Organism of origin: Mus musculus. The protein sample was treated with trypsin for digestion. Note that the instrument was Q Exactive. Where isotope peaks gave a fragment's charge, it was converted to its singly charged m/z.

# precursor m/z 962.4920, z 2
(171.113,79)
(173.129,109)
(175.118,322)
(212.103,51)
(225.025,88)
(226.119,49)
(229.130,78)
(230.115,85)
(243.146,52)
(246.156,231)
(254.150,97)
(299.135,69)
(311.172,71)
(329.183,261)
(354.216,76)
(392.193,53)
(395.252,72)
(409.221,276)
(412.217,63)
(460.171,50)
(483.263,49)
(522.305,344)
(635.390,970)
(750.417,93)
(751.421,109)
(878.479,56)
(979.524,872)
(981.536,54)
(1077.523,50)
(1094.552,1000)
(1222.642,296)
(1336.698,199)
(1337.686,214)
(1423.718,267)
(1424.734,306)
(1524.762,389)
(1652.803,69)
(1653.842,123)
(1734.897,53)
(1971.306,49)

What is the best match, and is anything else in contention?
ASIGATSNKDTQDILYAR 99%

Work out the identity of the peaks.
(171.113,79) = internal IG
(173.129,109) = unassigned
(175.118,322) = y1
(212.103,51) = internal TQ-H2O
(225.025,88) = unassigned
(226.119,49) = unassigned
(229.130,78) = y2-NH3
(230.115,85) = internal TQ
(243.146,52) = internal NK
(246.156,231) = y2
(254.150,97) = b3-H2O
(299.135,69) = unassigned
(311.172,71) = b4-H2O
(329.183,261) = b4
(354.216,76) = unassigned
(392.193,53) = y3-NH3
(395.252,72) = unassigned
(409.221,276) = y3
(412.217,63) = unassigned
(460.171,50) = internal DTQD
(483.263,49) = b6-H2O
(522.305,344) = y4
(635.390,970) = y5
(750.417,93) = y6
(751.421,109) = unassigned
(878.479,56) = y7
(979.524,872) = y8
(981.536,54) = unassigned
(1077.523,50) = y9-NH3
(1094.552,1000) = y9
(1222.642,296) = y10
(1336.698,199) = y11
(1337.686,214) = unassigned
(1423.718,267) = y12
(1424.734,306) = y12 M+1
(1524.762,389) = y13
(1652.803,69) = unassigned
(1653.842,123) = unassigned
(1734.897,53) = unassigned
(1971.306,49) = unassigned